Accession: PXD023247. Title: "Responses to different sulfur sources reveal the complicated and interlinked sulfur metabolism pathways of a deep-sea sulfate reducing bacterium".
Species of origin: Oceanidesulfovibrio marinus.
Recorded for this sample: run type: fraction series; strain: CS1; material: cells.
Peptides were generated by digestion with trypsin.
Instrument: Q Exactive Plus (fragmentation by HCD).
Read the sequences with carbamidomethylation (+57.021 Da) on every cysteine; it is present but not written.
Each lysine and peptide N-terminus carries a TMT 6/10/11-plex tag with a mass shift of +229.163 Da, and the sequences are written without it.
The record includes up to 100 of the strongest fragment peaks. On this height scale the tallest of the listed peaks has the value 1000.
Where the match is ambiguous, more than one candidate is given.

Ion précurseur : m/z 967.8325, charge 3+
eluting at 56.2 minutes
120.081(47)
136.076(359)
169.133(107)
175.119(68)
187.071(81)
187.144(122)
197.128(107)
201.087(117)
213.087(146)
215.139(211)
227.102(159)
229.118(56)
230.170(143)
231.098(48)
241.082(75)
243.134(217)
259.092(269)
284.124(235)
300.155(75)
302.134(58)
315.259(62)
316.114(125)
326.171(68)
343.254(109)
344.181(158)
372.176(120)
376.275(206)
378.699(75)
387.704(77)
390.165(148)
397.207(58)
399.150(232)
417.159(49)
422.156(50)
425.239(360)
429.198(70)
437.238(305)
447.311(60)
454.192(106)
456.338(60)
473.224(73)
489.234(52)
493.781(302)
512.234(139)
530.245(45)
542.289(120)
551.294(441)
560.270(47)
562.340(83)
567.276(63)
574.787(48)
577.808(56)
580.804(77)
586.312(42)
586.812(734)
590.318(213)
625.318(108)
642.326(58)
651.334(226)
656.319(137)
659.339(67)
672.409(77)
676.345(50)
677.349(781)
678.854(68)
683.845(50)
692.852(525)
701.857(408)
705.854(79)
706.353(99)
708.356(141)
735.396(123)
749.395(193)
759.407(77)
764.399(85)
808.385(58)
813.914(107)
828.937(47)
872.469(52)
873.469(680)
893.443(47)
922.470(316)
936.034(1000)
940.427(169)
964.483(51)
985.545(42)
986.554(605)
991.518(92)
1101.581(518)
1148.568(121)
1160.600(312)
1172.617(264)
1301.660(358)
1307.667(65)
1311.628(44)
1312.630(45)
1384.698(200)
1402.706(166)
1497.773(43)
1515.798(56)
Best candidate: ESLEAYPEYVALFPVAESDADK
P(correct): 90%
Monoisotopic mass: 2900.4737 Da; Mass error: +0.7 ppm; Bond coverage: 11 of 21; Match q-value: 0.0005; Neutral mass: 2900.476 Da
Marked peaks: {"immonium F": 120.081, "immonium Y": 136.076, "cleaved tag": 230.170, "y1": 376.275, "y3": 562.340, "y9 2+": 580.804, "b5": 759.407, "y5": 764.399, "y6": 893.443, "b6": 922.470, "y7": 964.483, "b8": 1148.568, "y9": 1160.600, "y10": 1307.667, "b9": 1311.628, "b9 M+1": 1312.630}